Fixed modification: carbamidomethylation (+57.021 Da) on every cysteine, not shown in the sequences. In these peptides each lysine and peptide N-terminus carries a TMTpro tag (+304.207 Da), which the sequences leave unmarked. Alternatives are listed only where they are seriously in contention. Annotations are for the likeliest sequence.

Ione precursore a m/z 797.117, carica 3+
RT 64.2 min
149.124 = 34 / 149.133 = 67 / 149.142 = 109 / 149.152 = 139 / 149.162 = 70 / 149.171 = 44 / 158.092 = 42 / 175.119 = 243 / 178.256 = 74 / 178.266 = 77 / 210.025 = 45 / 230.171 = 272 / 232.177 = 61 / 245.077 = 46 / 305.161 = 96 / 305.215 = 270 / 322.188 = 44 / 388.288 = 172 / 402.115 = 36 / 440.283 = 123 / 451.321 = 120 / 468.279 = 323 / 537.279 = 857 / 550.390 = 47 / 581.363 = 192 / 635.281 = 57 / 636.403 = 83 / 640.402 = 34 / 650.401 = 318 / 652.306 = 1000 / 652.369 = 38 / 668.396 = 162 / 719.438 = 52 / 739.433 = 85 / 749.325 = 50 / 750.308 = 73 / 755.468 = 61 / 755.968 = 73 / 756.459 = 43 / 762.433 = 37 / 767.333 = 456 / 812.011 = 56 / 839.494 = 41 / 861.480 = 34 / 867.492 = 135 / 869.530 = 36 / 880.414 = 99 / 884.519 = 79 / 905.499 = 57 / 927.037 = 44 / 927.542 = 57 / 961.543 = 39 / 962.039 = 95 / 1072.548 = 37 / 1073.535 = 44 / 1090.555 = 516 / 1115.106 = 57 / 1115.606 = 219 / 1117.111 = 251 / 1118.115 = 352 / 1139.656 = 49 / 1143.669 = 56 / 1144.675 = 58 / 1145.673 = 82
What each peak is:
ion	m/z
y5	652.31
y4	537.28
y9	1090.56
y6	767.33
b1	468.28
b6^2+	650.40
tag ion	305.22
y1	175.12
b2	581.36
b3	668.40
b5	867.49
a1	440.28
y7	880.41
y2-NH3	305.16
b12-NH3^2+	962.04
b4	739.43
y6-NH3	750.31
b8^2+ M+1	755.97
b8^2+	755.47
b11^2+ M+1	927.54
y5-NH3	635.28
b9^2+	812.01
int(SAQK)	719.44
y6-H2O	749.33
y2	322.19
y9-NH3	1073.54
b11^2+	927.04
y1-NH3	158.09
a5	839.49
y14^2+	961.54
y9-H2O	1072.55
b10^2+	869.53
a3	640.40
y12^2+	861.48
Proposed sequence: YLSAQKPLLN[+0.9840]DSQFR
Confidence in the match: 99%
Chemical formula: C96[13C]14H175N23[15N]4O31
Share of listed intensity explained: 67%
Cleavages seen: 12 of 14
Protein match: Carnitine O-palmitoyltransferase 2, mitochondrial (Cpt2, P52825)
Stretches of unproven order: P7-L8, S12-Q13

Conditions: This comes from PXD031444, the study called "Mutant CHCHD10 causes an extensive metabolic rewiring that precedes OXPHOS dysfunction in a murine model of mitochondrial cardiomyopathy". In terms of species, the sample is from Mus musculus. The sample: material: heart. Cleaved with trypsin. Spectra were recorded on Orbitrap Fusion Lumos using HCD fragmentation.